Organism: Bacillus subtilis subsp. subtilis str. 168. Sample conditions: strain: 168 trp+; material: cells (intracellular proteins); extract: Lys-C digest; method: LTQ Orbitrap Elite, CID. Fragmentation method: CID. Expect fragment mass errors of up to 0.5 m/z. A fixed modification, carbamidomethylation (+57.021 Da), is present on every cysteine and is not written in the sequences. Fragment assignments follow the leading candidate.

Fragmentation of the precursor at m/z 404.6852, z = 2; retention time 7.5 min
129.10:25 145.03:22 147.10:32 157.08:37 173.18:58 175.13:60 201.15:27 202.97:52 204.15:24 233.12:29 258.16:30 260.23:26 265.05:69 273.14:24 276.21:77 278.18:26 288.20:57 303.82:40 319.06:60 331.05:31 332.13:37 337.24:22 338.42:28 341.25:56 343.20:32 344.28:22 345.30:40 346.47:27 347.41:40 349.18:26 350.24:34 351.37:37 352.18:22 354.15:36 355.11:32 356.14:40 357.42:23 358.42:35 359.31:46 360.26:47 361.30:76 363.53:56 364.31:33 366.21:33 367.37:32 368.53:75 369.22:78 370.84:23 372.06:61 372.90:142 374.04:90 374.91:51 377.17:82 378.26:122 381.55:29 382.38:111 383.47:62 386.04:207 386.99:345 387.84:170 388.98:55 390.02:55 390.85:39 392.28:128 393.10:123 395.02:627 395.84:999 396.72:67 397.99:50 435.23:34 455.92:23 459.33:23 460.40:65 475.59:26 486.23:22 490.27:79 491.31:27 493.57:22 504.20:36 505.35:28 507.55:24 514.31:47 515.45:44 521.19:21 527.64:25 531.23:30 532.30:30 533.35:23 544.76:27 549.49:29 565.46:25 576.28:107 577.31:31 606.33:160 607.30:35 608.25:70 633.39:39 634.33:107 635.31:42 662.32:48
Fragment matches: 288.20 [y2]; 435.23 [y3]; 606.33 [y5]; 521.19 [b5]; 634.33 [b6]; 395.84 [prec-H2O++]; 607.30 [y5 M+1]; 635.31 [b6 M+1]
Sequences that fit:
#1 SDGNM(ox)IR (secure)
Formula: C30H53N11O13S | Calculated monoisotopic mass: 807.3545 Da | Intensity explained: 21% | Bond coverage: 4 of 6 | Protein match: Ribosome-recycling factor (frr, P81101) | Peptide ends: one end was not made by the enzyme | Order taken from the database: S1-D2, G3-N4